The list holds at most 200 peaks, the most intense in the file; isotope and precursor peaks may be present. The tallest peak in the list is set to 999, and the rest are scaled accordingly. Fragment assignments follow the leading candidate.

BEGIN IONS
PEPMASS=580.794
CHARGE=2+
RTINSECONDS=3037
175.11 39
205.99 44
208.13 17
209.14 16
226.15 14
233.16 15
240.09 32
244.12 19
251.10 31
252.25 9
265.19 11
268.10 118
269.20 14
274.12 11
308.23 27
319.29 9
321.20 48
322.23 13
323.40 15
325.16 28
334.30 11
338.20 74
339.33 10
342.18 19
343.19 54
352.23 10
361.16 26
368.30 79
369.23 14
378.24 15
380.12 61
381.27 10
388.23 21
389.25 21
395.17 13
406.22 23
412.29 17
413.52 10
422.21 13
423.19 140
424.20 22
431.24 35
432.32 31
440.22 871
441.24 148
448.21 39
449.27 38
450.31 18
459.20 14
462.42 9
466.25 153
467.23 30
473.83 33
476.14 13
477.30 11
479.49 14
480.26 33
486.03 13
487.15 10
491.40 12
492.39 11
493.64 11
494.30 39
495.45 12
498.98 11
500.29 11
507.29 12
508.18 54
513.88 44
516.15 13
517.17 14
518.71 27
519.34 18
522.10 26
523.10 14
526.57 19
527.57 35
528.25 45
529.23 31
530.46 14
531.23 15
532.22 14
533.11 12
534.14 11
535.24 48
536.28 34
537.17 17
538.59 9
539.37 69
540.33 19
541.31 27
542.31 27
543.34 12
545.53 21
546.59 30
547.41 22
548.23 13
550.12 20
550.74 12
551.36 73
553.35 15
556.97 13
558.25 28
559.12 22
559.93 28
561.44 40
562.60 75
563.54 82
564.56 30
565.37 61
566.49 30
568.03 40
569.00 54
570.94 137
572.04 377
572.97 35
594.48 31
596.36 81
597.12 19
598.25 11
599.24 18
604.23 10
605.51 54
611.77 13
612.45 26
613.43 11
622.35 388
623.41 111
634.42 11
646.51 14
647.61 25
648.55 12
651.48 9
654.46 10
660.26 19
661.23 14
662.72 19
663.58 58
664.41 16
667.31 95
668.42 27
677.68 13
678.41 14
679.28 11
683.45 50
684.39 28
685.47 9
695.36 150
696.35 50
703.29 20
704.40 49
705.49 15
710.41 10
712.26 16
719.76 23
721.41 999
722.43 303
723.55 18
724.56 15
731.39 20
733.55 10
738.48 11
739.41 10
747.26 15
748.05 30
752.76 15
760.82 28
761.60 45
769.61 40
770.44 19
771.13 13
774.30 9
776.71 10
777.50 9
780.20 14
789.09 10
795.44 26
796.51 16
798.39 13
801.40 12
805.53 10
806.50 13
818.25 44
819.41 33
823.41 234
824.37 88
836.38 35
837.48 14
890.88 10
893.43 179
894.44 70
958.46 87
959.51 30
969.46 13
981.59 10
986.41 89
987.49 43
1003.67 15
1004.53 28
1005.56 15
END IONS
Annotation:
- y1, 175.11
- a2, 240.09
- b2-NH3, 251.10
- b2, 268.10
- b3-NH3, 308.23
- y2-NH3, 321.20
- b3, 325.16
- y2, 338.20
- b4-NH3, 423.19
- b4-NH3 isotope, 424.20
- b4, 440.22
- b4 isotope, 441.24
- y3-H2O, 448.21
- y3, 466.25
- y3 isotope, 467.23
- y4, 565.37
- y4 isotope, 566.49
- precursor-H2O++, 572.04
- b6, 596.36
- y5, 622.35
- y5 isotope, 623.41
- b7, 695.36
- b7 isotope, 696.35
- y6-NH3, 704.40
- y6-NH3 isotope, 705.49
- y6, 721.41
- y6 isotope, 722.43
- b8, 823.41
- b8 isotope, 824.37
- y7, 836.38
- y7 isotope, 837.48
- y8, 893.43
- y8 isotope, 894.44
- a9, 958.46
- b9, 986.41
- b9 isotope, 987.49
Ranked matches:
- [Gln->pyro-Glu]-QRGDVGVQYR, probability 0.99
PTMs: cyclisation to pyroglutamate on the N-terminus
Elemental formula: C49H77N17O16
Calculated mass: 1159.5734 Da
Share of listed intensity explained: 58%
Bond coverage: 8 of 9
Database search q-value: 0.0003
Protein match: peptide-methionine (S)-S-oxide reductase (KIW84_053492, A0A9D5ADC8)
Organism: Pisum sativum

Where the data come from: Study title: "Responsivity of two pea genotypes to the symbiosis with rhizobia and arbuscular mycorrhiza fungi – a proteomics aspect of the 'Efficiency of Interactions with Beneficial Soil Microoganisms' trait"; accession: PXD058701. The sample derives from Lathyrus oleraceus. The study compares root proteome responses of a highly symbiotically responsive pea genotype (k-8274) and a low-responsive genotype (k-3358) grown in non-sterile soil. Plants were left uninoculated, given mineral nitrogen, inoculated with rhizobia, or co-inoculated with rhizobia and arbuscular mycorrhizal fungi, and roots were harvested after four weeks. This deposit holds only a subset of runs (control and rhizobia plus AMF). Recorded for this sample: strain: k-3358 (low responsive); material: root; treatment: non-inoculated control; time: 4 weeks growth; medium: non-sterile soil. Proteolytic enzyme: trypsin. Instrument = LTQ Orbitrap; fragmentation = CID. Fragment tolerance: 0.5 m/z.